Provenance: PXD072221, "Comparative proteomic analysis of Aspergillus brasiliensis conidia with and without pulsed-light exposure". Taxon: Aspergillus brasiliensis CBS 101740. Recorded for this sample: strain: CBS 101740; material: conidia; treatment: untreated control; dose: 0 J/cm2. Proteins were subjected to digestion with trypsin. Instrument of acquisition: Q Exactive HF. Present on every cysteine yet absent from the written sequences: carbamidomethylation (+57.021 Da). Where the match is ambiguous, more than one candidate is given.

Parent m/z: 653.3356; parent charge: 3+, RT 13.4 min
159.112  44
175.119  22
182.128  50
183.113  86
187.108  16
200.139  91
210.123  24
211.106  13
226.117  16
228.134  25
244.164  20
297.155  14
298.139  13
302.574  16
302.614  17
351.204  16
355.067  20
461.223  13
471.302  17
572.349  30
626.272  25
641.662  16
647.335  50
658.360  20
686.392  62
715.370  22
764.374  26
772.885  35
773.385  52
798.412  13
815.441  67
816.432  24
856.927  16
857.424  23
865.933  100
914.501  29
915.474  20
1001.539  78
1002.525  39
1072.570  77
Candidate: QVSVDDNKASVENTARPK (very high)
Formula: C80H136N26O31; Cleavages seen: 12 of 17; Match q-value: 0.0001; Source protein: Pyruvate carboxylase (ASPBRDRAFT_127560, A0A1L9UI34); Protein positions: 1098-1115; Organism: Aspergillus brasiliensis; Precursor neutral mass: 1956.985 Da; Order not shown by the fragments: S3-V4, D6-K8, A15-R16, P17-K18
Peak assignments:
159.112 int. VS-CO
187.108 int. VS
200.139 a2
210.123 b2-H2O
211.106 b2-NH3
228.134 b2
244.164 y2
297.155 b3-H2O
298.139 b3-NH3
471.302 y4
572.349 y5
626.272 b6-H2O
647.335 p-H2O 3+
686.392 y6
715.370 y13 2+
764.374 y14-NH3 2+
772.885 y14 2+
773.385 y14 2+ iso1
798.412 y7-NH3
815.441 y7
856.927 y16-H2O 2+
857.424 y16-NH3 2+
865.933 y16 2+
914.501 y8
915.474 y17 2+
1001.539 y9
1072.570 y10